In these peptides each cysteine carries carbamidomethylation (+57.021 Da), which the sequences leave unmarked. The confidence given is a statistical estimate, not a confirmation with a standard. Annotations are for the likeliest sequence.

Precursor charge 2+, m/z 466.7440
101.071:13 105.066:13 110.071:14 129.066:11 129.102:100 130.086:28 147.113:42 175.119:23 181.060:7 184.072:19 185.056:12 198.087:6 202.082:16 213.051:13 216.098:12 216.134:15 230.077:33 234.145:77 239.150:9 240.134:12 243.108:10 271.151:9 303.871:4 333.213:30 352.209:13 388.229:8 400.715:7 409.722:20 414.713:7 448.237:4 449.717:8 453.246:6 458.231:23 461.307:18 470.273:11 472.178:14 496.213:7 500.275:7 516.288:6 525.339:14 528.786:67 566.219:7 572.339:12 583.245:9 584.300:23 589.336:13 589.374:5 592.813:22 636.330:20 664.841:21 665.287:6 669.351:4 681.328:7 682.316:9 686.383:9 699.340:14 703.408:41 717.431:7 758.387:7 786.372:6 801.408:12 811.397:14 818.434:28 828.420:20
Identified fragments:
ion	m/z
y_1	147.113
y_2	234.145
y_3	333.213
y_4	461.307
y_6	703.408
y_6++	352.209
y_7	818.434
y_7++	409.722
b_2	230.077
b_4	472.178
b_6	699.340
b_7	786.372
y_1-H2O	129.102
y_1-NH3	130.086
y_2-H2O	216.134
y_5-NH3	572.339
y_6-NH3	686.383
y_7-NH3	801.408
y_7-H2O++	400.715
b_2-NH3	213.051
b_5-NH3	583.245
b_6-H2O	681.328
b_6-NH3	682.316
a_2	202.082
prec-NH3++	458.231
int NQ	243.108
int NQKV	470.273
imm(Q)	101.071
Top candidate: NDNQKVSK - 99%
Modified residues: none | Error: +1.2 ppm | Share of listed intensity explained: 58% | Bond coverage: 6 of 7 | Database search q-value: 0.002 | Protein match: Troponin T, cardiac muscle (TNNT2, P45379) | Residues: 279-286 | Organism: Homo sapiens | Termini: one end was not made by the enzyme | Residues the ladder does not order: N3-Q4

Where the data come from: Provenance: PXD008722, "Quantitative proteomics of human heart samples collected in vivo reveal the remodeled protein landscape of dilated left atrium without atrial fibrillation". The sample was sourced from Homo sapiens. Conditions of this sample: material: right atrium biopsy; clinical group: mitral valve regurgitation; fraction: 6. Enzymatic digestion was performed using trypsin. These are HCD spectra acquired on Q Exactive.